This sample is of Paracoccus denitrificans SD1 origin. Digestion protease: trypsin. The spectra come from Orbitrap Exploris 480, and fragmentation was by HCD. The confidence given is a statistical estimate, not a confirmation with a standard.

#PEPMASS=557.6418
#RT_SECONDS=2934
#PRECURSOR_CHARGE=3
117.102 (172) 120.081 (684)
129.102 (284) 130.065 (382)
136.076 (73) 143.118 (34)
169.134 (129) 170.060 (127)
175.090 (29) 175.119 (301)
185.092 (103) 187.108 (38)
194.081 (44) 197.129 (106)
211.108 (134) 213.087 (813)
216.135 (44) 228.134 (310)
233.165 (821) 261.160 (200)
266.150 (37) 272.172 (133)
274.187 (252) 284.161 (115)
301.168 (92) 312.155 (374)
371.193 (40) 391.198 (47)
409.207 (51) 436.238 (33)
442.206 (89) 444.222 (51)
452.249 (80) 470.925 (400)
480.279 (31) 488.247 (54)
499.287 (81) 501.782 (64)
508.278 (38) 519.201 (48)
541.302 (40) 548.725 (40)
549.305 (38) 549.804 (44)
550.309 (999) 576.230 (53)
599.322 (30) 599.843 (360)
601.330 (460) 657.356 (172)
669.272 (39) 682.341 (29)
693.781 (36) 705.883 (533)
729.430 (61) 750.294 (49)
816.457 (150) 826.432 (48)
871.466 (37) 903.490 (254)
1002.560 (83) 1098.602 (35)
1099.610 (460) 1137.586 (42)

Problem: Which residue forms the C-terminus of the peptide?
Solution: Arginine (R)

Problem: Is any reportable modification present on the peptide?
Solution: None.

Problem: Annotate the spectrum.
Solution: 175.119 = y1 +R; 274.187 = y2 +V; 601.330 = y5 +PTE; 301.168 = y5(2+); 729.430 = y6 +K; 816.457 = y7 +S; 903.490 = y8 +S; 452.249 = y8(2+); 1002.560 = y9 +V; 501.782 = y9(2+); 1099.610 = y10 +P; 550.309 = y10(2+); 599.843 = y11(2+) +V; 657.356 = y12(2+) +D; 705.883 = y13(2+) +P; 470.925 = y13(3+); 261.160 = b2 +IF; 541.302 = y10-H2O(2+); 233.165 = a2; 169.134 = int(VP-CO); 185.092 = int(PD-CO); 187.108 = int(VS); 197.129 = int(VP); 213.087 = int(PD); 216.135 = int(SK); 266.150 = int(PVS-H2O); 284.161 = int(PVS); 312.155 = int(PDV); 371.193 = int(PVSS); 409.207 = int(PDVP); 499.287 = int(PVSSK); 508.278 = int(PDVPV); 120.081 = imm F

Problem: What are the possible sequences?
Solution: IFPDVPVSSKPTEVR (99%)